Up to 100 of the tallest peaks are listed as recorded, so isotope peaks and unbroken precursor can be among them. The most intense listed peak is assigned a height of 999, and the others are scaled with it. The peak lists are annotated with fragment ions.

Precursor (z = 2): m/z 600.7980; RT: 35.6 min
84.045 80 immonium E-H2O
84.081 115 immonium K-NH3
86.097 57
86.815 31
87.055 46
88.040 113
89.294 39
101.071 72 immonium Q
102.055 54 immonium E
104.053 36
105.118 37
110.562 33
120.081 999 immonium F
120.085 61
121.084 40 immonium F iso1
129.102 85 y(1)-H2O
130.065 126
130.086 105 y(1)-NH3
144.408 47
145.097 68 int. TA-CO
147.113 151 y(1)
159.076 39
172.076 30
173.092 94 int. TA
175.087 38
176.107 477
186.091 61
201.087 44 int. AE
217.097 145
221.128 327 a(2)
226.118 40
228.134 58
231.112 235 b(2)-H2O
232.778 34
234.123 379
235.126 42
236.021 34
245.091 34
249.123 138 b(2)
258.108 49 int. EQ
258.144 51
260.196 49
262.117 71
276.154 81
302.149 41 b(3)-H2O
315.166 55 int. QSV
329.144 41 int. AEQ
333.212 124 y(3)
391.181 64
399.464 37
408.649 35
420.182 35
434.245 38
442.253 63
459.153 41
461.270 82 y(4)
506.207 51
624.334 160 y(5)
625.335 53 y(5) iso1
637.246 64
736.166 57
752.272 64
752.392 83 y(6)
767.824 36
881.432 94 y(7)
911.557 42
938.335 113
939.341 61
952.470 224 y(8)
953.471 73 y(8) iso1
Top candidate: FTAEQYQSVK
Reliability: 0.99
Elemental formula: C54H81N13O18 | Mass error: -0.7 ppm | Bond coverage: 7 of 9 | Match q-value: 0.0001 | Species: Sparus aurata
Looks chimeric with: NFGEDMDDEK (2+, m/z 600.23): 262.117: b(2); 276.154: y(2); 391.181: y(3); 506.207: y(4); 637.246: y(5); 752.272: y(6); 938.335: y(8)

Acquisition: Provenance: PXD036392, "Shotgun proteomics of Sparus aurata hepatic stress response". Sample species: Sparus aurata. Conditions of this sample: material: liver; trial: overcrowding; time: 54 days. The digesting enzyme was trypsin. The instrument used was Q Exactive.